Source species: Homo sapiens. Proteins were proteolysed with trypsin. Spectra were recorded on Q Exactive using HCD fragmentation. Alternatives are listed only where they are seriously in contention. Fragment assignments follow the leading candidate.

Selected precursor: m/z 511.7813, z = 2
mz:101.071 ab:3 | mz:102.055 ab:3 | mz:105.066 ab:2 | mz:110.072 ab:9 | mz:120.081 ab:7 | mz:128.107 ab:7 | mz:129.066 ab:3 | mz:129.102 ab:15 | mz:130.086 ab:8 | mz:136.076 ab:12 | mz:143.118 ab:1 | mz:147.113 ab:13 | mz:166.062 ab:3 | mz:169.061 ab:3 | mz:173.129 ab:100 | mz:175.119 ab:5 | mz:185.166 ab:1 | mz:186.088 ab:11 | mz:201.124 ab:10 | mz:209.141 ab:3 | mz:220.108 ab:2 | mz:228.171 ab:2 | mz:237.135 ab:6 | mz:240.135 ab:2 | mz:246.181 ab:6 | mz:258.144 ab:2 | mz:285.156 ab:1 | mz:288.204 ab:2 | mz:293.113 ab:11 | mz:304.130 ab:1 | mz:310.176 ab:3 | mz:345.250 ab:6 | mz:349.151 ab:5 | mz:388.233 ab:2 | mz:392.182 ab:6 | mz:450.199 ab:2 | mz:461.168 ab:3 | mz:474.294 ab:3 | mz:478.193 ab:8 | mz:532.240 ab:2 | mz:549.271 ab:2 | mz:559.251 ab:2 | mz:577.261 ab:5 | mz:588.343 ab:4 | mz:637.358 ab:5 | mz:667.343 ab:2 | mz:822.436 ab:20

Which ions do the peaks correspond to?
101.071	immonium Q
102.055	immonium E
129.102	y1-H2O
130.086	y1-NH3
136.076	immonium Y
147.113	y1
173.129	a2
186.088	internal-GQ
201.124	b2
228.171	y2-H2O
240.135	b3-H2O
246.181	y2
258.144	b3
293.113	internal-YE
310.176	y5-H2O 2+
345.250	y3
349.151	internal-GQY
392.182	internal-YEV
474.294	y4
478.193	internal-GQYE
532.240	b5-NH3
549.271	b5
637.358	y5
822.436	y7

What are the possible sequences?
SIGQYEVVK
Chance of being right: 99%

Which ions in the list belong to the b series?
b2, b3 and b5.